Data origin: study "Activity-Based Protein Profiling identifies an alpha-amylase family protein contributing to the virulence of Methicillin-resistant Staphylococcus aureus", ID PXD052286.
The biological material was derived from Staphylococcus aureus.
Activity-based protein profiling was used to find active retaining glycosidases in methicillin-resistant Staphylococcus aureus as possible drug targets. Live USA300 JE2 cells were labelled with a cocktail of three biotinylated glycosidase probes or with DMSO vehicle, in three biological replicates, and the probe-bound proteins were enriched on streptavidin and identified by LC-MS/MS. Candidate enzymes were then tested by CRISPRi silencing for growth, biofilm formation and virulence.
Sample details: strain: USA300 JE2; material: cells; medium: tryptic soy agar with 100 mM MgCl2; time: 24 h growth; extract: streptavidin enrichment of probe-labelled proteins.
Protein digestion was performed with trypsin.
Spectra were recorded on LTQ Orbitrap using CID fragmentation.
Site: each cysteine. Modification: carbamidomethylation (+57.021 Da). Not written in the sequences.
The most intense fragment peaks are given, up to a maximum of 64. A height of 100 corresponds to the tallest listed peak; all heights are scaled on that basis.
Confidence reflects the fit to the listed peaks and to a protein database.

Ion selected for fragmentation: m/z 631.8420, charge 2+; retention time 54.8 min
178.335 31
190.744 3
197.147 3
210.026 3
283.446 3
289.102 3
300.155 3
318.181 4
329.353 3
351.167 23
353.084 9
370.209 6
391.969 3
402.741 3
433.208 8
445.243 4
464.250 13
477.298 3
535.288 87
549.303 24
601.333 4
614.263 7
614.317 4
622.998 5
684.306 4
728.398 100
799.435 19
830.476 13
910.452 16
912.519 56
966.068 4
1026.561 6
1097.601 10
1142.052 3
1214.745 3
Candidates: {"FGVEPVVAINAF": "99%"}
Chemical formula: C61H91N13O16
Precursor error: -1.0 ppm
Matched intensity: 69%
Bonds covered: 6 of 11
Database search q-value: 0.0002
Observed mass: 1261.669 Da
Order not fixed by the main ion series: F1-E4, P5-V7
Explained peaks: b7 728.398, y5 535.288, b9 912.519, y3 351.167, b8 799.435, y8 830.476, y4 464.250, b11 1097.601, b4 433.208, internal-AINA 370.209, b10 1026.561